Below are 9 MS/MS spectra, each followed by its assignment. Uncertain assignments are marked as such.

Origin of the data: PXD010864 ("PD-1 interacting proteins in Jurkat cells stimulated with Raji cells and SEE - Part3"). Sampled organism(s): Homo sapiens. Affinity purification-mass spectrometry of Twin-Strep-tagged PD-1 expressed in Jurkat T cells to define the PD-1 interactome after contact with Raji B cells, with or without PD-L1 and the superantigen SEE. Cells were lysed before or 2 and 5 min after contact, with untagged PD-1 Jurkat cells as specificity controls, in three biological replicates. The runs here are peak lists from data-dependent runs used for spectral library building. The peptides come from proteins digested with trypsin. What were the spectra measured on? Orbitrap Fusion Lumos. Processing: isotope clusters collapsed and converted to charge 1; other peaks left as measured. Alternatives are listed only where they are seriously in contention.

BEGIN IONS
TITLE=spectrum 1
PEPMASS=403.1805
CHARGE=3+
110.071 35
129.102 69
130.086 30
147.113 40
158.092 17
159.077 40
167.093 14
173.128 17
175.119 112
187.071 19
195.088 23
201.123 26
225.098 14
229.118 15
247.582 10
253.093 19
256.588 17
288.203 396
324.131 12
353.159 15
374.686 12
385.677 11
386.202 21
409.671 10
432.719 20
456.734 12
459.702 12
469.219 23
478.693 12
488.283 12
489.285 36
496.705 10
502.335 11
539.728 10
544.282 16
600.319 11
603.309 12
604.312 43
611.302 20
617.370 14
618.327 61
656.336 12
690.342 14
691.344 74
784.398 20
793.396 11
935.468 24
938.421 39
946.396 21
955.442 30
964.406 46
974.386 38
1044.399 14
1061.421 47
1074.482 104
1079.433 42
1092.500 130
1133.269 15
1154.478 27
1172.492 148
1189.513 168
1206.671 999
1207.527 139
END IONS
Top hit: DHALLEEQSK plus a calcium ion in place of two protons (+37.947 Da), site not determined
Match probability: 90%
Source protein: Alpha-actinin-4 (ACTN4, O43707)
Fragment ions:
mz,ion
110.071,imm. H
129.102,y1-H2O
130.086,y1-NH3
147.113,y1
225.098,a2
253.093,b2
256.588,y4-NH3++
324.131,b3
469.219,y8-H2O++
478.693,b8-H2O++
938.421,y8-NH3
946.396,a8
955.442,y8
974.386,b8
1044.399,b9-NH3
1061.421,b9
1074.482,y9-H2O
1092.500,y9
1207.527,p

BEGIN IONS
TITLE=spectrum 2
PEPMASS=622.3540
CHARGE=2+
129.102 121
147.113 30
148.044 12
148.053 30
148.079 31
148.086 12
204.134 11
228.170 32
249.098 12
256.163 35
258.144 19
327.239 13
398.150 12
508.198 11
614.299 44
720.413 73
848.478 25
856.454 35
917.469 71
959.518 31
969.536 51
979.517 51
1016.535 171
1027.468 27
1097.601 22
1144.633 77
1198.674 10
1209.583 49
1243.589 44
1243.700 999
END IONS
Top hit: VKVNK(cam)DDIQK
Match probability: 40%
Other contenders: VKVNKD(cam)DIQK - 15%; VKVNKDD(cam)IQK - 15%; anything else - 30%
Fragment ions (top candidate):
mz,ion
129.102,y1-H2O
147.113,y1
228.170,b2
258.144,y2-NH3
327.239,b3
856.454,b7
917.469,y7
969.536,b8
1016.535,y8
1097.601,b9
1144.633,y9
1243.700,p

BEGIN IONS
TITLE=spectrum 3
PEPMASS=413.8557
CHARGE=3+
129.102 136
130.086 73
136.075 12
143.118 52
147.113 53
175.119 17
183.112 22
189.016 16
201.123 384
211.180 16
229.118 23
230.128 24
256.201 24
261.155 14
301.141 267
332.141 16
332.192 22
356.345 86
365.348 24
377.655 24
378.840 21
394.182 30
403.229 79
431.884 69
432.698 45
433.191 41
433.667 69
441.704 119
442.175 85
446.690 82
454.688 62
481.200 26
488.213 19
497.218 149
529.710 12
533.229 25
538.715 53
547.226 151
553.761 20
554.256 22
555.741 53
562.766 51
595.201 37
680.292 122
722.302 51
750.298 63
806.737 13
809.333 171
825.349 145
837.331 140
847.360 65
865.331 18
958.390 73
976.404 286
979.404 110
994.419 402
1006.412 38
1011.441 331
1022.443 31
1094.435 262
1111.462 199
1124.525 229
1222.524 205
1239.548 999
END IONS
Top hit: DLEAQIEAANK, carrying a calcium ion in place of two protons (+37.947 Da) at an undetermined site
Match probability: 90%
Source protein: Myosin-10 (MYH10, P35580)
Fragment ions:
mz,ion
129.102,y1-H2O
130.086,y1-NH3
147.113,y1
201.123,a2
229.118,b2
261.155,y2
332.192,y3
403.229,y4
432.698,y8-H2O++
433.191,y8-NH3++
441.704,y8++
497.218,y9-H2O++
553.761,y10-H2O++
554.256,y10-NH3++
562.766,y10++
809.333,a7
837.331,b7
979.404,b9
994.419,y9-NH3
1011.441,y9
1124.525,y10
1239.548,p

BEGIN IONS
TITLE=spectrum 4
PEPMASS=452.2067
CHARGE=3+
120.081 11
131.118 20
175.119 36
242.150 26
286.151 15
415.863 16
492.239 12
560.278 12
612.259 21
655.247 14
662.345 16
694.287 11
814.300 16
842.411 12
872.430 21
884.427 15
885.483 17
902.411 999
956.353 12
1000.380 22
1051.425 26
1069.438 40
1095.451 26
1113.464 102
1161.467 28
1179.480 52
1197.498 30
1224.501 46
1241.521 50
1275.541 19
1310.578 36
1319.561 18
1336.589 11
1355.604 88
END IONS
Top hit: LQIWDTAGQER plus a calcium ion in place of two protons (+37.947 Da), site not determined
Match probability: 75%
Other contenders: LQLWDTAGQER plus a calcium ion in place of two protons (+37.947 Da), site not determined - 5%; IQLWDTAGQER, carrying a calcium ion in place of two protons (+37.947 Da) at an undetermined site - 5%; IQIWDTAGQER + a calcium ion in place of two protons (+37.947 Da) (site open) - 5%
Fragment ions (top candidate):
mz,ion
175.119,y1
242.150,b2
286.151,y2-H2O
560.278,y5
612.259,y10-H2O++
694.287,b5
814.300,y7
1000.380,y8
1095.451,y9-H2O
1113.464,y9
1224.501,y10-NH3
1241.521,y10

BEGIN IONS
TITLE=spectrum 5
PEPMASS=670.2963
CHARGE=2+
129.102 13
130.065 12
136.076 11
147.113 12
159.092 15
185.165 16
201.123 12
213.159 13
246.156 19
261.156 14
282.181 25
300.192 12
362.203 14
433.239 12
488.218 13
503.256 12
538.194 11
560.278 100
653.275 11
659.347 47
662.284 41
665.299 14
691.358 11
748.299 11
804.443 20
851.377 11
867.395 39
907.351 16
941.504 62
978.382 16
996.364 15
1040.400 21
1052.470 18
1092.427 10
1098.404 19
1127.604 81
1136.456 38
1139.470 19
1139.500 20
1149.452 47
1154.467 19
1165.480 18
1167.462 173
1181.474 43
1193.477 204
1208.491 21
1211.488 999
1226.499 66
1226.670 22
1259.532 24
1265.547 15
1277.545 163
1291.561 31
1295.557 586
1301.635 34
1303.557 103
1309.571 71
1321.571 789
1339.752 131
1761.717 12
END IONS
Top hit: ISVYYNEATGGK and a calcium ion in place of two protons (+37.947 Da), position not fixed by the fragments
Match probability: 40%
Other contenders: anything else - 60%
Fragment ions:
mz,ion
129.102,y1-H2O
136.076,imm. Y
147.113,y1
201.123,b2
261.156,y3
282.181,b3-H2O
300.192,b3
362.203,y4
433.239,y5
907.351,b7
978.382,b8
1040.400,y9
1136.456,b10
1139.470,y10
1165.480,a11
1193.477,b11
1208.491,y11-H2O
1226.499,y11

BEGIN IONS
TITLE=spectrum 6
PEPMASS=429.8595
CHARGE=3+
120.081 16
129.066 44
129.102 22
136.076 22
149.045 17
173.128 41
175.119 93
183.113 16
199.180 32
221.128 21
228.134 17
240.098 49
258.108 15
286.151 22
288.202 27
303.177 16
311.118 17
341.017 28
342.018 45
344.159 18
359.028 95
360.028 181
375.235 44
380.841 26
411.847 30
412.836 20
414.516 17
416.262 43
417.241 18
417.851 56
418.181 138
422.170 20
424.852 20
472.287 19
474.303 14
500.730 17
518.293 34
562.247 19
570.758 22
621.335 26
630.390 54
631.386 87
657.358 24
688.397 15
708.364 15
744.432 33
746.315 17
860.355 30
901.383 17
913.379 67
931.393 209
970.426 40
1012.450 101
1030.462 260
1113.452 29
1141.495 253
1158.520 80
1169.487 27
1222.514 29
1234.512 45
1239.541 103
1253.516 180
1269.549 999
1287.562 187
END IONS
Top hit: EQVANSAFVER with a calcium ion in place of two protons (+37.947 Da) (unlocalised)
Match probability: 90%
Fragment ions:
mz,ion
120.081,imm. F
175.119,y1
240.098,b2-H2O
258.108,b2
344.159,y9+++
422.170,y7-NH3++
570.758,y10-H2O++
746.315,y6
860.355,y7
913.379,y8-H2O
931.393,y8
1012.450,y9-H2O
1030.462,y9
1113.452,b10
1141.495,y10-NH3
1158.520,y10
1287.562,p

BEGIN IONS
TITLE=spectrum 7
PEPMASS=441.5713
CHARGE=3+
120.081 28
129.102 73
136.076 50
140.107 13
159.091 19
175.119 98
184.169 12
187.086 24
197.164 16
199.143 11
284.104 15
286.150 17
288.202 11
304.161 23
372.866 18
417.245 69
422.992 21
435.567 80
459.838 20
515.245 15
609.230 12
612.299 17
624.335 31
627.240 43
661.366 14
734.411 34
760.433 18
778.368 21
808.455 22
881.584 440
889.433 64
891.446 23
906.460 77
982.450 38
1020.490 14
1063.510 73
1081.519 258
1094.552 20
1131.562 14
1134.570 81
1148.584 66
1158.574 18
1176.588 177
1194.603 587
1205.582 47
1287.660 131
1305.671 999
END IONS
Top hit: KLVIIEGDLER plus a calcium ion in place of two protons (+37.947 Da), site not determined
Match probability: 90%
Source protein: Tropomyosin alpha-3 chain (TPM3, P06753)
Fragment ions:
mz,ion
175.119,y1
286.150,y2-H2O
304.161,y2
417.245,y3
435.567,p-H2O+++
609.230,y5-H2O
627.240,y5
889.433,b8-NH3
906.460,b8
982.450,y8
1063.510,y9-H2O
1081.519,y9
1131.562,b10-NH3
1148.584,b10
1176.588,y10-H2O
1194.603,y10

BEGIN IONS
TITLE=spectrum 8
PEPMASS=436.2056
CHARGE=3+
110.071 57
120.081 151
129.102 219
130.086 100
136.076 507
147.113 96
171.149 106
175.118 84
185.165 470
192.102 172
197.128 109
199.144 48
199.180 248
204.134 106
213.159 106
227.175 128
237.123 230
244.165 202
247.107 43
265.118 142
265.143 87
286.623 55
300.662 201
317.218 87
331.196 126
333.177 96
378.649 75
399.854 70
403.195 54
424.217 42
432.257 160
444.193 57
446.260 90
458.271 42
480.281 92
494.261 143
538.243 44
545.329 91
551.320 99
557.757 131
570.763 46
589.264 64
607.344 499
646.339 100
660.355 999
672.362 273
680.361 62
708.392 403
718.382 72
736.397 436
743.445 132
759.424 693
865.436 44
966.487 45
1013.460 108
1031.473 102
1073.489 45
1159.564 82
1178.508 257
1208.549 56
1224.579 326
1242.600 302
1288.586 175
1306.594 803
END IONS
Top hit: M(ox)KEIAEAYLGK with a calcium ion in place of two protons (+37.947 Da); the site is not settled
Match probability: 40%
Other contenders: anything else - 60%
Fragment ions:
mz,ion
129.102,y1-H2O
130.086,y1-NH3
136.076,imm. Y
147.113,y1
204.134,y2
317.218,y3
378.649,b6++
480.281,y4
551.320,y5
680.361,y6
1013.460,y9-H2O
1031.473,y9
1159.564,y10
1306.594,p

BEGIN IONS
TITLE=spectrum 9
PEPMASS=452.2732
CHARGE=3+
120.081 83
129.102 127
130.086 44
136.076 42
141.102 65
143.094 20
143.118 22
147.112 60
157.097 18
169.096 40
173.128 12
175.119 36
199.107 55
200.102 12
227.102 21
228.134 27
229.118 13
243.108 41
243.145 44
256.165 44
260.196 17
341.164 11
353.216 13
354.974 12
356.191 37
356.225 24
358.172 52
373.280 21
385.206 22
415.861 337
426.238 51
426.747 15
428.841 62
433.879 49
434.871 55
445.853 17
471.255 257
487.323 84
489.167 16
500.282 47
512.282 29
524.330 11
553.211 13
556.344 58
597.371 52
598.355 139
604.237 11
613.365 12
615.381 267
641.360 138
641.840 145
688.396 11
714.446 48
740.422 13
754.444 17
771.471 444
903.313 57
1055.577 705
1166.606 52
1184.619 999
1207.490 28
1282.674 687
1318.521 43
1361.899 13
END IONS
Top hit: (cam)-GKDLIGVQNLLK
Match probability: 45%
Other contenders: GK(cam)DLIGVQNLLK - 25%; anything else - 30%
Fragment ions (top candidate):
mz,ion
129.102,y1-H2O
130.086,y1-NH3
147.112,y1
243.145,b2
260.196,y2
356.191,int(QNL)
358.172,b3
373.280,y3
426.238,b8-NH3++
471.255,b4
487.323,y4
598.355,y5-NH3
613.365,a6
615.381,y5
641.360,b6
714.446,y6
740.422,b7
754.444,y7-NH3
771.471,y7